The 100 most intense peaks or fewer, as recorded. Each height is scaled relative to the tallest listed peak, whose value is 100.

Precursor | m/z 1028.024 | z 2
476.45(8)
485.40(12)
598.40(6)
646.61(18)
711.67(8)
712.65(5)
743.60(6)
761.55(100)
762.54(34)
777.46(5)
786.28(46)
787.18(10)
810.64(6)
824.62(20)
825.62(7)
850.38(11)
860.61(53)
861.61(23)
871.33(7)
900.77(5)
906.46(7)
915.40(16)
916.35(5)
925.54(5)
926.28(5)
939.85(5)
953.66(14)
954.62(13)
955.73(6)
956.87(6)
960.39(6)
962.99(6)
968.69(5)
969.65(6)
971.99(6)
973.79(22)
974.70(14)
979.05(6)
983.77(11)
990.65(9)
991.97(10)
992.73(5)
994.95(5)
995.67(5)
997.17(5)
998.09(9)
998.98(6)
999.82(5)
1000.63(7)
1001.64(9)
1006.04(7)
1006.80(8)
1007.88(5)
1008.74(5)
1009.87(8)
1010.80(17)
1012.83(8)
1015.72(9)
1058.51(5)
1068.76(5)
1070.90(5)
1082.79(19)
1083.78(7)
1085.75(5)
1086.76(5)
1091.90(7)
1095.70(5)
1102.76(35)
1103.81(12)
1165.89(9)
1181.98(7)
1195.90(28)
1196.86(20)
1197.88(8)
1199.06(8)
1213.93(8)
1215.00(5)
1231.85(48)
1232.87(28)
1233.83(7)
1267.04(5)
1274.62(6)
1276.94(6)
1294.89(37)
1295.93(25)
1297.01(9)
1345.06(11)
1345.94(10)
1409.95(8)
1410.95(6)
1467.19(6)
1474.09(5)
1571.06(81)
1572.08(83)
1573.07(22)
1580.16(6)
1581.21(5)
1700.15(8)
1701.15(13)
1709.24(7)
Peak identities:
y4 476.45
y6 +GI 646.61
y7 +N(deam) 761.55
y8 +V 860.61
y9 +I 973.79
y10 +E 1102.76
y11 +E 1231.85
y12 +I 1345.06
y13 +E 1474.09
y14 +P 1571.06
y14^2 786.28
y15 +E 1700.15
y16^2 +E 915.40
b4 485.40
b6 +PE 711.67
b7 +I 824.62
b8 +E 953.66
b9 +E 1082.79
b10 +I 1195.90
b11 +V 1294.89
b12 +N(deam) 1409.95
b14 +GI 1580.16
y7-H2O 743.60
y10-NH3 1085.75
b11-H2O 1276.94
b6 M+1 712.65
y7 M+1 762.54
b7 M+1 825.62
y8 M+1 861.61
y9 M+1 974.70
b9 M+1 1083.78
y10 M+1 1103.81
b10 M+1 1196.86
y11 M+1 1232.87
b11 M+1 1295.93
y12 M+1 1345.94
b12 M+1 1410.95
y14 M+1 1572.08
b14 M+1 1581.21
Peptide call: LLEEPEIEEIVN(deam)GIEAEK (confidence 99%)
Monoisotopic mass: 2054.0307 Da | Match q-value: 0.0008 | Protein: Proteasome subunit alpha type (SELMODRAFT_145179, D8QYL1) | Residues: 219-236 | Measured neutral mass: 2054.033 Da | Order not shown by the fragments: G13-I14, E15-K18

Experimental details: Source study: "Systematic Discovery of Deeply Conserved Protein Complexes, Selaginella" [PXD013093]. Sample from Selaginella moellendorffii. Sample conditions: run type: fraction series; material: green tissue; extract: native protein extract, size exclusion chromatography; fraction: SEC fraction 12. The protease here was trypsin. Spectra from Orbitrap Fusion Lumos. Expect fragment mass errors of up to 0.5 m/z.